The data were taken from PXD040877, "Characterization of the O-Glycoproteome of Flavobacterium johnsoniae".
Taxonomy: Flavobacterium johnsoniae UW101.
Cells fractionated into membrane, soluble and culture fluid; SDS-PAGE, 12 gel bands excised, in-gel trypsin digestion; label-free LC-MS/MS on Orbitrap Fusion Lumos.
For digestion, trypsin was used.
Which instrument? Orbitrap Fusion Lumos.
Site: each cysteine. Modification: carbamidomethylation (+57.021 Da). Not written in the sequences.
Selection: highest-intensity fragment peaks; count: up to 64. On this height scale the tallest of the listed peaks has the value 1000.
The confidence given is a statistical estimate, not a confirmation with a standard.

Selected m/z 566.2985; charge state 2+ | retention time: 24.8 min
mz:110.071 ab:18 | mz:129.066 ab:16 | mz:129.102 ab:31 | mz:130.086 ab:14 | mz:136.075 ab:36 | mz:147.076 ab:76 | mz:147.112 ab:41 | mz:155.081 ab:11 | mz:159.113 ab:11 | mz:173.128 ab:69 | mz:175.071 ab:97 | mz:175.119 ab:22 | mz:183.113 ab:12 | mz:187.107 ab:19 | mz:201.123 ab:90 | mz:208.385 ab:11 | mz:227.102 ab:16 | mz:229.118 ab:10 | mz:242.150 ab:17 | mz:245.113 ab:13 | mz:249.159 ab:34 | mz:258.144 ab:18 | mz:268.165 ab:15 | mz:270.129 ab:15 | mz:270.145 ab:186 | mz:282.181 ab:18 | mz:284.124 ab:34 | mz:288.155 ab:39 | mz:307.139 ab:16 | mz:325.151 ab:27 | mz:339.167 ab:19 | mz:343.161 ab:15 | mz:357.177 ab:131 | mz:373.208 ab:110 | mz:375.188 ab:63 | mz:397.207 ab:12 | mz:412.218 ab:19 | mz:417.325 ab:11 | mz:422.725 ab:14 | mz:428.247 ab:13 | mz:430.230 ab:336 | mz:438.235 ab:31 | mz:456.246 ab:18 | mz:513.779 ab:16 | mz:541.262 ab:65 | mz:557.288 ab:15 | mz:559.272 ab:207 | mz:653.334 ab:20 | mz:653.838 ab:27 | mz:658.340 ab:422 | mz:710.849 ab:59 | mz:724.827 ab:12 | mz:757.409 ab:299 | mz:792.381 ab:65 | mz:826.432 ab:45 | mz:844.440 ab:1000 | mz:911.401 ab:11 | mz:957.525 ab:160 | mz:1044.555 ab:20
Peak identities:
* 129.102 = y1-H2O
* 130.086 = y1-NH3
* 147.076 = a2
* 147.112 = y1
* 155.081 = internal-GP
* 159.113 = internal-SV-CO
* 173.128 = internal-SI-CO
* 175.071 = b2
* 183.113 = internal-SI-H2O
* 187.107 = internal-SV
* 201.123 = internal-SI
* 227.102 = internal-PE
* 229.118 = internal-VE
* 258.144 = y2-H2O
* 270.145 = b3-H2O
* 284.124 = internal-EGP
* 288.155 = b3
* 357.177 = b4-H2O
* 373.208 = y3
* 375.188 = b4
* 412.218 = y4-H2O
* 422.725 = y8++
* 430.230 = y4
* 456.246 = b5-H2O
* 513.779 = y10-H2O++
* 541.262 = y5-H2O
* 557.288 = precursor-H2O++
* 559.272 = y5
* 658.340 = y6
* 757.409 = y7
* 826.432 = y8-H2O
* 844.440 = y8
* 957.525 = y9
* 1044.555 = y10
Matches:
1. SSISVVEGPEK - high, 99%
Modifications: none; Precursor error: +0.5 ppm; Intensity explained: 87%; Bond coverage: 9 of 10; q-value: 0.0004; Protein match: Hypothetical lipoprotein (Fjoh_0092, A5FNU6); Protein's organism: Flavobacterium johnsoniae; Specificity: one end was not made by the enzyme